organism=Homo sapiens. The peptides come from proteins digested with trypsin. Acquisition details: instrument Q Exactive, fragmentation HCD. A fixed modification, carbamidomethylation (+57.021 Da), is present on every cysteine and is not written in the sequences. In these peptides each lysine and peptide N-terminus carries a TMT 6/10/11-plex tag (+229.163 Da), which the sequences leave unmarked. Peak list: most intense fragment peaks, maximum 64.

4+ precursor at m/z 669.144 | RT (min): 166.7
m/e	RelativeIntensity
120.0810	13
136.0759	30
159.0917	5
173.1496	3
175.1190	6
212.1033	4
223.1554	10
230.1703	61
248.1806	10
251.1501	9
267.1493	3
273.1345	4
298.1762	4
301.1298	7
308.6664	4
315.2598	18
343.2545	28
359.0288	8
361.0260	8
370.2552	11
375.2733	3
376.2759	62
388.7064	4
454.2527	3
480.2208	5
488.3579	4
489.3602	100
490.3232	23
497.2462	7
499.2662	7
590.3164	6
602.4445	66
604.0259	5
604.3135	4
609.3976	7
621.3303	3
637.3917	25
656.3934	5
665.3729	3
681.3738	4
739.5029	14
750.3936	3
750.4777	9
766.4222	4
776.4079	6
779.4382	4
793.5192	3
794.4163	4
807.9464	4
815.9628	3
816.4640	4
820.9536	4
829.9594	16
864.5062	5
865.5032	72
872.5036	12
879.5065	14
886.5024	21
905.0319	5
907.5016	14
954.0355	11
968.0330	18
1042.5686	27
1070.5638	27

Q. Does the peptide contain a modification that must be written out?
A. No, there is none to report.

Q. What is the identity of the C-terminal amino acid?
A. Lysine, symbol K.

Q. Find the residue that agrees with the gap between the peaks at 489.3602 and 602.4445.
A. Subtraction gives 113.0843, which matches the residue mass of leucine or isoleucine (L/I) (113.0841).

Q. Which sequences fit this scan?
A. IFFIDPNERPVTLYHLLK - 0.99

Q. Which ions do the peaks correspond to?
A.
  376.2759 y_1
  489.3602 y_2
  602.4445 y_3
  739.5029 y_4
  370.2552 y_4 2+
  905.0319 y_13 2+
  343.2545 b_1
  490.3232 b_2
  637.3917 b_3
  750.4777 b_4
  865.5032 b_5
  681.3738 b_9 2+
  779.4382 b_11 2+
  829.9594 b_12 2+
  886.5024 b_13 2+
  968.0330 b_14 2+
  954.0355 y_14-NH3 2+
  820.9536 b_12-H2O 2+
  315.2598 a_1
  609.3976 a_3
  212.1033 internal PN
  223.1554 internal HL-CO
  251.1501 internal HL
  273.1345 internal YH-CO
  298.1762 internal PVT
  301.1298 internal YH
  497.2462 internal PNER
  120.0810 Imm-F
  136.0759 Imm-Y
  230.1703 tag ion

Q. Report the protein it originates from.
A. YEATS domain-containing protein 4 (YEATS4, O95619), residues 102 to 119.

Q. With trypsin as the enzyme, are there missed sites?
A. None were missed.

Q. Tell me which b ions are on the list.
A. b1, b2, b3, b4, b5, b9, b11, b12, b13 and b14.